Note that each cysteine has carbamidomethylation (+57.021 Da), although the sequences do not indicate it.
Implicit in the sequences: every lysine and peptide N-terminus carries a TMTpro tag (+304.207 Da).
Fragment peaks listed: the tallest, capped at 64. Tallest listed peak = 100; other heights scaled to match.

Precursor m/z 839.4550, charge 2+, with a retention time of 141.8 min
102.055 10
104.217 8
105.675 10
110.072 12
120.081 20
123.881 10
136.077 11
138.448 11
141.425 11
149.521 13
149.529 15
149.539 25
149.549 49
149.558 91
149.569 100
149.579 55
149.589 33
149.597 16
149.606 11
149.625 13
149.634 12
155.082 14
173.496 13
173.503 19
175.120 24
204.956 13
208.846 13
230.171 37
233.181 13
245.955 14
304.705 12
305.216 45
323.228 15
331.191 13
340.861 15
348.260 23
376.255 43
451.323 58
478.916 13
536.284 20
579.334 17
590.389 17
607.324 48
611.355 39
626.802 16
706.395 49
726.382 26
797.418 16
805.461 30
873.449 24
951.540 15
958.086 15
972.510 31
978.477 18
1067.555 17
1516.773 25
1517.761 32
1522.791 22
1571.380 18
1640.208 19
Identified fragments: F immonium at 120.081; intact tag at 305.216; a1 at 348.260; b1 at 376.255; y1 at 451.323; b2 at 536.284; a3 at 579.334; b3 at 607.324; y2 at 611.355; b4 at 706.395; y3 at 726.382; b5 at 805.461; y4 at 873.449; y5 at 972.510; b7 at 1067.555
Proposed peptides:
- ACAVVFDCK 99%
Modified residues: only the fixed ones
Monoisotopic mass: 1676.8875 Da
Error: +4.7 ppm
Backbone bonds with an ion: 8 of 8
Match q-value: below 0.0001
Order taken from the database: none

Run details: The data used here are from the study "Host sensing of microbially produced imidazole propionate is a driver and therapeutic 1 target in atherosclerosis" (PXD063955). Sample source (organism): Mus musculus. Enzymatic digestion was performed using trypsin. The instrument in this experiment was Orbitrap Fusion; ions were fragmented by HCD.